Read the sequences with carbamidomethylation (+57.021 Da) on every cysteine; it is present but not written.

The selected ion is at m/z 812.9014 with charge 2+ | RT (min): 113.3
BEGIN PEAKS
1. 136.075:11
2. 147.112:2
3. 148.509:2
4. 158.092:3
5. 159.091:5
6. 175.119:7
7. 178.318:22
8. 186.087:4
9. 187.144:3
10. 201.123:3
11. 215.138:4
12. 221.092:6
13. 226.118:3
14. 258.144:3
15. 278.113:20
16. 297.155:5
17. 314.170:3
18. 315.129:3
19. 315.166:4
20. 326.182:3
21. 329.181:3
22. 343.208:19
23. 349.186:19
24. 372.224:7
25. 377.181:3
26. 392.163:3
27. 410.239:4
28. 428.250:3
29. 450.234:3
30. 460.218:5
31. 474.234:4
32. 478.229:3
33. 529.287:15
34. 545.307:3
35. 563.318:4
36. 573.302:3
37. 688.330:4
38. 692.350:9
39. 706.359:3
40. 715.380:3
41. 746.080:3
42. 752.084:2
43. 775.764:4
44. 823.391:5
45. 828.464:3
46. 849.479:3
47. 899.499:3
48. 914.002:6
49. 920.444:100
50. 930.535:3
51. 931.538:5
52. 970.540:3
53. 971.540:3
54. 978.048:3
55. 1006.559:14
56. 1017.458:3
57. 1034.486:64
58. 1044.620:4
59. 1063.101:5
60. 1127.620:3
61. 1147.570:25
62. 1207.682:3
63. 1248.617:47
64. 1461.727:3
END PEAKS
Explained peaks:
175.119,y1 +R
343.208,y3 +PA
529.287,y4 +W
692.350,y5 +Y
823.391,y6 +M
920.444,y7 +P
1034.486,y8 +N
1147.570,y9 +L
1248.617,y10 +T
1461.727,y13 +GGV
221.092,b2 +YG
278.113,b3 +G
377.181,b4 +V
478.229,b5 +T
158.092,y1-NH3
326.182,y3-NH3
1017.458,y8-NH3
460.218,b5-H2O
573.302,b6-H2O
688.330,b7-NH3
349.186,a4
450.234,a5
187.144,TL-CO internal
201.123,VT internal
215.138,TL internal
258.144,GVT internal
315.166,GGVT internal
329.181,TLN internal
392.163,PMY internal
428.250,VTLN internal
136.075,imm Y
159.091,imm W
Possible sequences:
1. YGGVTLNPMYWPAR, 99%
PTMs: none
Chemical formula: C76H109N19O19S
Calculated mass: 1623.7868 Da
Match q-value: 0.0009
Termini: one end was not made by the enzyme
Order taken from the database: P12-A13

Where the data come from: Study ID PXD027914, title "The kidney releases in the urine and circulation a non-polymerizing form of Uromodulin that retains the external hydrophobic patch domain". Conditions of this sample: organism: Homo sapiens; method: Orbitrap Fusion Lumos, trypsin digest, EThcD. The digesting enzyme was trypsin. Fragmentation was carried out by HCD.